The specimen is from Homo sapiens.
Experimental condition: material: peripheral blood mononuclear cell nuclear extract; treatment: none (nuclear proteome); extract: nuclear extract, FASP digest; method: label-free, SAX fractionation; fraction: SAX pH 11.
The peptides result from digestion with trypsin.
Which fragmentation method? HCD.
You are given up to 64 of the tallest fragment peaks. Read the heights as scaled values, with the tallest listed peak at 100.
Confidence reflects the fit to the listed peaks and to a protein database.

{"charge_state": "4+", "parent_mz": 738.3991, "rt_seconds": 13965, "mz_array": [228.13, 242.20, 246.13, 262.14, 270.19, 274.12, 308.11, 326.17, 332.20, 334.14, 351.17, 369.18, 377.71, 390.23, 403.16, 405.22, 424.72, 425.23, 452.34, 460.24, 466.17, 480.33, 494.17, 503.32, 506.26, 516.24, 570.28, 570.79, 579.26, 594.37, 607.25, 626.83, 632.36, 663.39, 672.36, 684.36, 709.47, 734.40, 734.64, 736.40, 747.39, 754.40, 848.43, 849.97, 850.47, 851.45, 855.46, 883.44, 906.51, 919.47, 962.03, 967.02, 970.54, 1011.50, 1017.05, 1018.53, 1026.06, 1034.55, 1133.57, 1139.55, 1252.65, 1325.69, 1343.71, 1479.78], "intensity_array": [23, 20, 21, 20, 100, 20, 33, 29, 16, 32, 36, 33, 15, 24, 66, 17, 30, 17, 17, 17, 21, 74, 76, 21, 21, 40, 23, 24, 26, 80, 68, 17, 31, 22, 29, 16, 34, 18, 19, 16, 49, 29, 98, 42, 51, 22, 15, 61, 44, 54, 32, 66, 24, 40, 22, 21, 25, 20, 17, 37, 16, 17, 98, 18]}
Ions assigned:
y(2) 262.14
y(3) 390.23
y(4) 503.32
y(5) 632.36
y(6) 747.39
y(7) 848.43
y(7)++ 424.72
y(8) 919.47
y(8)++ 460.24
y(9) 1018.53
y(10) 1133.57
y(12) 1343.71
y(12)++ 672.36
y(13)++ 736.40
y(15)++ 849.97
y(16)++ 906.51
y(17)++ 970.54
y(18)++ 1034.55
b(2) 270.19
b(4) 480.33
b(5) 594.37
b(6) 754.40
b(6)++ 377.71
b(7) 883.44
b(8) 1011.50
b(8)++ 506.26
b(9) 1139.55
b(9)++ 570.28
b(10) 1252.65
b(10)++ 626.83
b(12) 1479.78
b(16)++ 967.02
y(12)-H2O 1325.69
y(17)-NH3++ 962.03
y(18)-NH3++ 1026.06
a(2) 242.20
a(4) 452.34
internal IN 228.13
internal PID 326.17
b(9)++ iso1 570.79
y(15)++ iso1 850.47
Likeliest peptide: RIPINC[Carbamidomethyl]EQQINLKPIDVATDEIKDK (secure, 99%)
Calculated monoisotopic mass: 2949.5594 Da
Precursor error: +2.7 ppm
Explained intensity: 68%
Backbone bonds with an ion: 19 of 24
Protein: Dedicator of cytokinesis protein 11 (DOCK11, Q5JSL3)
Protein's organism: Homo sapiens
Observed mass: 2949.567 Da